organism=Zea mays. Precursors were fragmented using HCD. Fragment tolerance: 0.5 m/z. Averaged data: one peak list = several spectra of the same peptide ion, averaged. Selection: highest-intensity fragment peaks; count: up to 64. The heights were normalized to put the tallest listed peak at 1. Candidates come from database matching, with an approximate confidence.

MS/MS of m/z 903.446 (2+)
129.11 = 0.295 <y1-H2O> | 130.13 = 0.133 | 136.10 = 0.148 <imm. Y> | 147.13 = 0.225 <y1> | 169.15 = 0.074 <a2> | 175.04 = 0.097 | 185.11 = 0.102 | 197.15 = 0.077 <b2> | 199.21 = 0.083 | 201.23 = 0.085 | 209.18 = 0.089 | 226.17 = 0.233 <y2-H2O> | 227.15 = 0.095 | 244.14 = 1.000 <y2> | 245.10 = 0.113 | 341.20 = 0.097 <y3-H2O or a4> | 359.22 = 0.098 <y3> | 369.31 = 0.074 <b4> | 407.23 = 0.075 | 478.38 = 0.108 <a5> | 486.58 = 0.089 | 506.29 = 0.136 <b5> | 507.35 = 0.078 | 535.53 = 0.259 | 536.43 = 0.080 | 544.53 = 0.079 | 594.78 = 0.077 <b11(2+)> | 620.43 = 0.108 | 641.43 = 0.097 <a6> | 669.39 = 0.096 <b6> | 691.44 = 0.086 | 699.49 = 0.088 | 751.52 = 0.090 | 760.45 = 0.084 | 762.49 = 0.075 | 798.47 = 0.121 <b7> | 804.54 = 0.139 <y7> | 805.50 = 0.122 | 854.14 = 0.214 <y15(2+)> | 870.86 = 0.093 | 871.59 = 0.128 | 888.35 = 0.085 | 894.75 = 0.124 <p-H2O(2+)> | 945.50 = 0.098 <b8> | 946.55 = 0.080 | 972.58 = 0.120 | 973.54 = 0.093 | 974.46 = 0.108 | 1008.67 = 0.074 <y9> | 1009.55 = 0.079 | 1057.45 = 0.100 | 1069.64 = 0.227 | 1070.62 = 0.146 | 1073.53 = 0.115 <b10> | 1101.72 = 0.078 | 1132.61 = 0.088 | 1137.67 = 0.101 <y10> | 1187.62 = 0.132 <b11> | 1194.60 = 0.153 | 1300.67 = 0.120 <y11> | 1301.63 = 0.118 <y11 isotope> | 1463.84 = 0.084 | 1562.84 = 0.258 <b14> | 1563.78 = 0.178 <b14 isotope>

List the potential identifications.
VPTAHYEFGANFLDPK (prob. 0.99)

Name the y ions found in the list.
y1, y2, y3, y7, y9, y10, y11 and y15.

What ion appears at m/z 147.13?
That's y1 at m/z 147.13, in other words the last residue (K), charge 1+.

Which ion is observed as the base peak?
You are looking at y2 at m/z 244.14, which corresponds to the last 2 residues (PK), charge 1+.

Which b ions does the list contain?
b2, b4, b5, b6, b7, b8, b10, b11 and b14.